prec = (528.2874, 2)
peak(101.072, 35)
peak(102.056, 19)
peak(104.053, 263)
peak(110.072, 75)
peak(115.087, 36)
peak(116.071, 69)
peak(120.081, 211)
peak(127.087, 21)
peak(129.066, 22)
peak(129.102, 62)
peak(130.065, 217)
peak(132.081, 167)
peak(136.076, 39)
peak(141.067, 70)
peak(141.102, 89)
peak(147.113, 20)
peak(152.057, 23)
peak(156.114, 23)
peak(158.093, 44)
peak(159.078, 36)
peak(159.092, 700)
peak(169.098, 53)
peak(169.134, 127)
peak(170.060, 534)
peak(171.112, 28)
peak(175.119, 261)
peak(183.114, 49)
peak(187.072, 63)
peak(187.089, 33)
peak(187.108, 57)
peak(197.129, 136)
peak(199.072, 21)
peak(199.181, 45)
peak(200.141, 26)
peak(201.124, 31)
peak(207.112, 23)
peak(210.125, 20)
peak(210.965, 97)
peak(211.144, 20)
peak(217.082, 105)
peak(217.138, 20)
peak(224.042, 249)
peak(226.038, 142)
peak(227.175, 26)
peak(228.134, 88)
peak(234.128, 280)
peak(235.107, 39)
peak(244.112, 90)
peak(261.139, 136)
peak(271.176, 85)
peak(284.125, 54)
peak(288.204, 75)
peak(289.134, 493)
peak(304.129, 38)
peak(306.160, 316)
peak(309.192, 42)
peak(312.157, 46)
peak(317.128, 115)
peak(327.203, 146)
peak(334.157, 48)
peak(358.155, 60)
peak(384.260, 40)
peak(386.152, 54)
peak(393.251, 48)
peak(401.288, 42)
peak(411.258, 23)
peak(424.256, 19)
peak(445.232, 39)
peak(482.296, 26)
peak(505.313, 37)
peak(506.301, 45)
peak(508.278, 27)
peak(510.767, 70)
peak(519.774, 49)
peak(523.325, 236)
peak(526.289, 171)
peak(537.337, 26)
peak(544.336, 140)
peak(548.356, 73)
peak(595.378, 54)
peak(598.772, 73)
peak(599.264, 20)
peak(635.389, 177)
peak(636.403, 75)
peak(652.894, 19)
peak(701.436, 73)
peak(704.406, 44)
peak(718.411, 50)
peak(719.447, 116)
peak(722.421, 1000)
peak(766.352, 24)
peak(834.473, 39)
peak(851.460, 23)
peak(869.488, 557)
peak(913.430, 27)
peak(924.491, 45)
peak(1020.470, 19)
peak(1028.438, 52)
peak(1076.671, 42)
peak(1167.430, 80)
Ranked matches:
1. WFSSFILR, 99%
Error: +0.2 ppm
Share of listed intensity explained: 36%
Bonds covered: 7 of 7
From protein: Inosose dehydratase (iolE, P42416)
Protein's organism: Bacillus subtilis
Residues whose order the peaks leave open: none
Assignments:
m/z 120.081: immonium F
m/z 158.093: y1-17
m/z 159.092: immonium W
m/z 175.119: y1
m/z 271.176: y2-17
m/z 288.204: y2
m/z 306.160: a2
m/z 309.192: y5-18(2+)
m/z 334.157: b2
m/z 384.260: y3-17
m/z 401.288: y3
m/z 519.774: p-17(2+)
m/z 548.356: y4
m/z 635.389: y5
m/z 704.406: y6-18
m/z 722.421: y6
m/z 869.488: y7

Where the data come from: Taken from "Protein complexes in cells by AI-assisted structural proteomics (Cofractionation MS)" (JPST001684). organism=Bacillus subtilis subsp. subtilis str. 168. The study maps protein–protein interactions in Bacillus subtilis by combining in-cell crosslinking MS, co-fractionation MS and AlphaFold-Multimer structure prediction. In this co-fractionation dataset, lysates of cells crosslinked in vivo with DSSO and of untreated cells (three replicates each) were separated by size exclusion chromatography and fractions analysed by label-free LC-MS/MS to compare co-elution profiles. Recorded for this sample: strain: 168. Peptides were generated by digestion with trypsin. Measurements were performed with Q Exactive as the instrument.